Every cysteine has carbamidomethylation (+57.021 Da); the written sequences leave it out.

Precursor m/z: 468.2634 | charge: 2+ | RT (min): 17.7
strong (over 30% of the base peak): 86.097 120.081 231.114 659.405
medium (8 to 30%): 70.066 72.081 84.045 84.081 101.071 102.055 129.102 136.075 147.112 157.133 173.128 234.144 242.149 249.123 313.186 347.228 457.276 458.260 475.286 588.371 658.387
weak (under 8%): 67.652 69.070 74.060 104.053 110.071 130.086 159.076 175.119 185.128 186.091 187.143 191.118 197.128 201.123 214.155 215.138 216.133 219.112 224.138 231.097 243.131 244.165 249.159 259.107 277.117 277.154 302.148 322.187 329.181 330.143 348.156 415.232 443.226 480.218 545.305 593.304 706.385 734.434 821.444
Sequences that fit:
#1 EFAIQISK - very high, 99%
Elemental formula: C43H70N10O13
Calculated mass: 934.5124 Da
Precursor error: -0.1 ppm
Share of listed intensity explained: 72%
Backbone bonds with an ion: 6 of 7
Protein: Integrin alpha-1 (ITGA1, A0A8C0R9C3)
Measured neutral mass: 934.512 Da
Stretches of unproven order: E1-F2
Labelled peaks: 84.05 = immonium E-H2O; 84.08 = immonium K-NH3; 86.10 = immonium L/I; 101.07 = immonium Q; 102.06 = a1; 120.08 = immonium F; 129.10 = y1-H2O; 130.09 = y1-NH3; 147.11 = y1; 157.13 = internal AI-CO; 173.13 = internal IS-CO; 185.13 = internal AI; 191.12 = internal FA-CO; 201.12 = internal IS; 214.16 = internal IQ-CO; 216.13 = y2-H2O; 219.11 = internal FA; 234.14 = y2; 242.15 = internal IQ; 249.12 = a2; 259.11 = b2-H2O; 277.12 = b2; 313.19 = internal AIQ; 329.18 = internal QIS; 330.14 = b3-H2O; 347.23 = y3; 348.16 = b3; 443.23 = b4-H2O; 457.28 = y4-H2O; 458.26 = y4-NH3; 475.29 = y4; 588.37 = y5; 659.41 = y6

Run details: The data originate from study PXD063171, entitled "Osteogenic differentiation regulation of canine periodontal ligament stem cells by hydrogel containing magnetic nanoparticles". Material from Canis lupus lupus was analysed. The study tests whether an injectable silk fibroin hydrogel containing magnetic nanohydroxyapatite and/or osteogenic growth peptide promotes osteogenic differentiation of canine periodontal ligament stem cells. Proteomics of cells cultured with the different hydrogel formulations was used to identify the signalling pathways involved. Experimental condition: material: periodontal ligament stem cells. Digestion was done with trypsin. Note that the instrument was Q Exactive.